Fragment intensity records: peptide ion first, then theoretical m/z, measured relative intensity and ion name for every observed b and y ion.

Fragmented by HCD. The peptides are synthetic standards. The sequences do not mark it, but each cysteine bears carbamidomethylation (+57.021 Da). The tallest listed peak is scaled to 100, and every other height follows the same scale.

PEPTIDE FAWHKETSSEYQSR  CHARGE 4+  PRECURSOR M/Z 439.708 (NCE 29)
175.119	20	y1
195.608	2	y3++
219.113	17	b2
262.151	78	y2
277.140	9	y4++
390.210	100	y3
405.192	2	b3
450.722	5	b7++
494.238	7	b8++
513.239	2	y12+++
537.754	6	b9++
542.251	6	b4
553.273	38	y4
602.275	21	b10++
682.315	3	y5
683.807	4	b11++
799.389	9	b6
856.380	3	y7
900.436	2	b7

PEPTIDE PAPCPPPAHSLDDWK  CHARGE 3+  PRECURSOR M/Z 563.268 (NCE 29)
147.113	9	y1
169.097	20	b2
266.150	1	b3
333.192	48	y2
426.181	6	b4
448.219	5	y3
450.714	6	y7++
523.233	3	b5
534.759	7	y9++
583.285	32	y10++
620.286	5	b6
631.812	100	y11++
676.330	2	y5
678.306	3	b13++
711.827	10	y12++
760.354	10	y13++
763.362	12	y6
788.376	3	b8
795.872	3	y14++
900.421	4	y7
971.458	2	y8
1068.511	11	y9
1165.564	6	y10
1262.616	14	y11

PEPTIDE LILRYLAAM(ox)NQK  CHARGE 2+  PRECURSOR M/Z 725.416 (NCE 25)
147.113	45	y1
227.175	24	b2
275.171	29	y2
389.214	47	y3
496.361	36	b4
536.250	34	y4
588.334	26	b10++
607.287	37	y5
612.332	14	y10++
652.363	43	b11++
659.424	12	b5
678.324	49	y6
772.508	99	b6
843.545	100	b7
914.582	96	b8
954.471	20	y8
1061.618	64	b9
1175.661	49	b10
1303.719	35	b11

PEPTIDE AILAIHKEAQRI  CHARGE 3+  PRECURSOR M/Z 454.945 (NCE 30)
132.102	1	y1
185.128	18	b2
298.213	4	b3
372.722	2	y6++
416.262	1	y3
441.251	33	y7++
487.299	5	y4
497.793	14	y8++
533.312	42	y9++
589.854	100	y10++
616.341	14	y5
646.396	5	y11++
744.436	17	y6
881.495	8	y7

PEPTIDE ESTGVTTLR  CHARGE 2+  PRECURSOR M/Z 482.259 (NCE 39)
175.119	29	y1
217.082	4	b2
288.203	8	y2
389.251	19	y3
490.298	100	y4
589.367	23	y5
646.388	52	y6
747.436	21	y7
834.468	4	y8

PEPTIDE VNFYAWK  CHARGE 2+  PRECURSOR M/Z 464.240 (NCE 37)
147.113	51	y1
214.119	45	b2
284.150	4	y4++
333.192	100	y2
361.187	5	b3
404.229	65	y3
567.293	37	y4
714.361	23	y5
828.404	16	y6

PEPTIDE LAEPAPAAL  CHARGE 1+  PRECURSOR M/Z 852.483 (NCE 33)
185.128	12	b2
203.139	5	y2
274.176	4	y3
314.171	9	b3
371.229	100	y4
411.224	6	b4
442.266	6	y5
482.261	11	b5
539.319	29	y6
579.314	2	b6
650.351	3	b7
668.361	2	y7
721.388	3	b8

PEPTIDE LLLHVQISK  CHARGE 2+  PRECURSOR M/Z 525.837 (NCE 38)
147.113	54	y1
227.175	94	b2
234.145	88	y2
340.259	2	b3
347.229	33	y3
356.211	100	y6++
412.753	31	y7++
469.295	14	y8++
475.287	62	y4
477.318	40	b4
574.356	98	y5
576.387	40	b5
704.445	50	b6
711.415	91	y6
817.529	7	b7
824.499	53	y7
937.583	8	y8